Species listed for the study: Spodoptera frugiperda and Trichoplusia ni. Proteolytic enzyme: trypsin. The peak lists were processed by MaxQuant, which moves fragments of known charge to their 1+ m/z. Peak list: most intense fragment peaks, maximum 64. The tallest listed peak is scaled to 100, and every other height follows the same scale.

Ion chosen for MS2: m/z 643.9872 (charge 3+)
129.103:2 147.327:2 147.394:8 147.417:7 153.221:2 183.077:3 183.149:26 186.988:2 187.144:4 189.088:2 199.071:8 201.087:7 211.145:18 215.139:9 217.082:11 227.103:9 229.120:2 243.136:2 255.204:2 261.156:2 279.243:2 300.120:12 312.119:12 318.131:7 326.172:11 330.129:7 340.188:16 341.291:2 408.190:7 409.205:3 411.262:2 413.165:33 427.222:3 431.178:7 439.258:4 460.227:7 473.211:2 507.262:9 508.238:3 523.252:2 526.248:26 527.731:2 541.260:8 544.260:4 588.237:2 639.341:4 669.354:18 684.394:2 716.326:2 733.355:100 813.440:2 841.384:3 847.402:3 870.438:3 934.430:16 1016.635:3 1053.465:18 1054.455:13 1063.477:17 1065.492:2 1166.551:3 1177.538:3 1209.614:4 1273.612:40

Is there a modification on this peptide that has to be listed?
Yes. Modification entry: acetylation on the N-terminus and oxidation on M15.

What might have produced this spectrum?
[Acetyl]-ASETLIPLESNPEVM[Oxidation]NK, 99%

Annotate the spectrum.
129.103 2 y_1-H2O
147.327 2 ?
147.394 8 ?
147.417 7 ?
153.221 2 ?
183.077 3 b_2-H2O
183.149 26 internal IP-CO
186.988 2 ?
187.144 4 internal TL-CO
189.088 2 internal SE-CO
199.071 8 internal SE-H2O
201.087 7 b_2
211.145 18 internal IP
215.139 9 internal TL
217.082 11 internal SE
227.103 9 internal PE
229.120 2 internal EV
243.136 2 internal LE
255.204 2 ?
261.156 2 y_2
279.243 2 ?
300.120 12 internal SET-H2O
312.119 12 b_3-H2O
318.131 7 internal SET
326.172 11 internal PEV
330.129 7 b_3
340.188 16 internal PLE
341.291 2 ?
408.190 7 y_3
409.205 3 ?
411.262 2 ?
413.165 33 b_4-H2O
427.222 3 internal PLES
431.178 7 b_4
439.258 4 ?
460.227 7 ?
473.211 2 ?
507.262 9 y_4
508.238 3 ?
523.252 2 ?
526.248 26 b_5-H2O
527.731 2 ?
541.260 8 internal PLESN
544.260 4 b_5
588.237 2 ?
639.341 4 b_6-H2O
669.354 18 y_6-CH4SO
684.394 2 ?
716.326 2 y_6-NH3
733.355 100 y_6
813.440 2 ?
841.384 3 ?
847.402 3 y_7
870.438 3 y_8-CH4SO
934.430 16 y_8
1016.635 3 ?
1053.465 18 ?
1054.455 13 ?
1063.477 17 y_9
1065.492 2 ?
1166.551 3 ?
1177.538 3 ?
1209.614 4 y_11-CH4SO
1273.612 40 y_11